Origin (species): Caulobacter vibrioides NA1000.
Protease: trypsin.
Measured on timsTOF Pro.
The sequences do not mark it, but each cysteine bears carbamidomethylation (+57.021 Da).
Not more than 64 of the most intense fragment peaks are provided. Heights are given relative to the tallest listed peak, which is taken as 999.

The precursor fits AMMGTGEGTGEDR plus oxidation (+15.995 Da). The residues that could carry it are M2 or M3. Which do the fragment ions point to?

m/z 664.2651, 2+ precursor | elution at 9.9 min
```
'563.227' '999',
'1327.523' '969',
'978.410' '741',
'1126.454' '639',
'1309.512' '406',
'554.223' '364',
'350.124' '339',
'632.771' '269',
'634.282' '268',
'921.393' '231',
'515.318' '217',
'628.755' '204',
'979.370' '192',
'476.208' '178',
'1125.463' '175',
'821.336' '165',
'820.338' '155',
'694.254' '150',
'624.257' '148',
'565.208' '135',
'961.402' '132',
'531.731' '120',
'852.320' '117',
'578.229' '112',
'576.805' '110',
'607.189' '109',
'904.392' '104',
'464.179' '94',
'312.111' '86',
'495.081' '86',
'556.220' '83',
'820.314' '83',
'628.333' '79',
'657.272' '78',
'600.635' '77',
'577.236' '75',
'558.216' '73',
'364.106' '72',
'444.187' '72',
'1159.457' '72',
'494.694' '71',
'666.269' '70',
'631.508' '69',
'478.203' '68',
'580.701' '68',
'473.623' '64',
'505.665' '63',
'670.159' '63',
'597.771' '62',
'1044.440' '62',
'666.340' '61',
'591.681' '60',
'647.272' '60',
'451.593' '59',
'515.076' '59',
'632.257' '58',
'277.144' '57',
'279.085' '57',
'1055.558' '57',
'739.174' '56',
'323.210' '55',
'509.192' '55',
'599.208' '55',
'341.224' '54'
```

The site turns out to be M3: AMM[Oxidation]GTGEGTGEDR. Take y11^2+ at 563.227 and y11 at 1125.463: this evidence fits M3 and not M2.

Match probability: 0.99
Annotation:
m/z 279.085: internal MM[Oxidation]
m/z 350.124: b3
m/z 476.208: y4
m/z 554.223: y11-18^2+
m/z 563.227: y11^2+
m/z 565.208: b6
m/z 628.755: y12^2+
m/z 634.282: y6
m/z 694.254: b7
m/z 820.338: y8
m/z 852.320: b9
m/z 921.393: y9
m/z 961.402: y10-17
m/z 978.410: y10
m/z 1125.463: y11
m/z 1327.523: prec